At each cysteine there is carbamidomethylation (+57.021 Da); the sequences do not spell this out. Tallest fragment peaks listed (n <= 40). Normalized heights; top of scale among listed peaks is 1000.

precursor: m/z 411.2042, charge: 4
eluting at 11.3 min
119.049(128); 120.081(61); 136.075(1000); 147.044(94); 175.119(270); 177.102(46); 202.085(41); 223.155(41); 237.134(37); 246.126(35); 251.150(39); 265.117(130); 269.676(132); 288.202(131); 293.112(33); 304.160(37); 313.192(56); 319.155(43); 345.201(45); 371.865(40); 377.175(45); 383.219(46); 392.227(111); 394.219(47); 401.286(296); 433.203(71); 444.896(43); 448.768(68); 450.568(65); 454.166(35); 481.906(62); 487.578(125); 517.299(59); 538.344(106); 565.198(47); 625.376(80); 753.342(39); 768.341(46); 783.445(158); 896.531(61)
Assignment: YEDSNHLGTSHLLR - 0.99
Modifications: none
Elemental formula: C70H108N22O24
From protein: Ubiquinol-cytochrome c reductase core protein 2 (UQCRC2, A0A8I3MKE8)
Position in protein: 71-84
Taxon: Canis lupus
Precursor neutral mass: 1640.788 Da
Residues whose order the peaks leave open: Y1-E2, D3-S4, G8-T9
Peaks accounted for:
119.049(128) none; 120.081(61) none; 136.075(1000) immonium Y; 147.044(94) none; 175.119(270) y1; 177.102(46) none; 202.085(41) none; 223.155(41) HL-CO internal; 237.134(37) none; 246.126(35) none; 251.150(39) HL internal; 265.117(130) a2; 269.676(132) y4 2+; 288.202(131) y2; 293.112(33) b2; 304.160(37) none; 313.192(56) y5 2+; 319.155(43) none; 345.201(45) y9 3+; 371.865(40) none; 377.175(45) none; 383.219(46) y10 3+; 392.227(111) y7 2+; 394.219(47) none; 401.286(296) y3; 433.203(71) none; 444.896(43) none; 448.768(68) y8 2+; 450.568(65) y12 3+; 454.166(35) DSNH internal; 481.906(62) none; 487.578(125) none; 517.299(59) y9 2+; 538.344(106) y4; 565.198(47) none; 625.376(80) y5; 753.342(39) none; 768.341(46) none; 783.445(158) y7; 896.531(61) y8

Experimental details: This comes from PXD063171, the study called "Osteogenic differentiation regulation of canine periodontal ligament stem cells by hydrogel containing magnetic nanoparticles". Source organism: Canis lupus lupus. Conditions of this sample: material: periodontal ligament stem cells. Enzyme: trypsin. Acquired on Q Exactive.